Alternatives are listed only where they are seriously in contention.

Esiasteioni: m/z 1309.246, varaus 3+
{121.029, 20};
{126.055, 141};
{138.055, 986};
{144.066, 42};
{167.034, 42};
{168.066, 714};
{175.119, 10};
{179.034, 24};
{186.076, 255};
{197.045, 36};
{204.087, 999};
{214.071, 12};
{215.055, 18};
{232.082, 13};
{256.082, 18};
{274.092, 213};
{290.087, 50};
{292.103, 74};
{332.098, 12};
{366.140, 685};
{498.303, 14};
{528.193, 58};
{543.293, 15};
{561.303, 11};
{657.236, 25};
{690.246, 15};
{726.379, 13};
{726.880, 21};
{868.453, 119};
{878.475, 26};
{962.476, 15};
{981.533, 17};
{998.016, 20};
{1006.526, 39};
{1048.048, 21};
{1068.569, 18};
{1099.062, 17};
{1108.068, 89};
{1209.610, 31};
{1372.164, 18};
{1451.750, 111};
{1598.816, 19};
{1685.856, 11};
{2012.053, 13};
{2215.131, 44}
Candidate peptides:
#1 VN[+1913.6770]LSFPSAQSLPASDTHLK - good, 90%
Modified residues: an N-glycan of composition HexNAc4Hex5NeuAc1 on N2; Molecular formula: C162H261N29O82; Backbone bonds with an ion: 7 of 18; Precursor neutral mass: 3924.716 Da
Interpreted peaks:
{121.029, 20} unknown;
{126.055, 141} unknown;
{138.055, 986} HexNAc fragment oxonium;
{144.066, 42} HexNAc fragment oxonium;
{167.034, 42} unknown;
{168.066, 714} HexNAc-2H2O oxonium;
{175.119, 10} unknown;
{179.034, 24} unknown;
{186.076, 255} HexNAc-H2O oxonium;
{197.045, 36} unknown;
{204.087, 999} HexNAc oxonium;
{214.071, 12} unknown;
{215.055, 18} unknown;
{232.082, 13} unknown;
{256.082, 18} unknown;
{274.092, 213} NeuAc-H2O oxonium;
{290.087, 50} unknown;
{292.103, 74} NeuAc oxonium;
{332.098, 12} unknown;
{366.140, 685} HexHexNAc oxonium;
{498.303, 14} y4;
{528.193, 58} Hex2HexNAc oxonium;
{543.293, 15} b5-H2O;
{561.303, 11} b5;
{657.236, 25} HexHexNAcNeuAc oxonium;
{690.246, 15} unknown;
{726.379, 13} y14 2+;
{726.880, 21} y14 2+ 13C;
{868.453, 119} y8;
{878.475, 26} unknown;
{962.476, 15} unknown;
{981.533, 17} y9;
{998.016, 20} unknown;
{1006.526, 39} Y0 2+;
{1048.048, 21} unknown;
{1068.569, 18} y10;
{1099.062, 17} unknown;
{1108.068, 89} Y1 2+;
{1209.610, 31} Y2 2+;
{1372.164, 18} unknown;
{1451.750, 111} y14;
{1598.816, 19} y15;
{1685.856, 11} y16;
{2012.053, 13} Y0;
{2215.131, 44} Y1

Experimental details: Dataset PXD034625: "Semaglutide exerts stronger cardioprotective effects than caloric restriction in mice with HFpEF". The sample under study is from Mus musculus. Proteins were subjected to digestion with trypsin. Precursor fragmentation: HCD.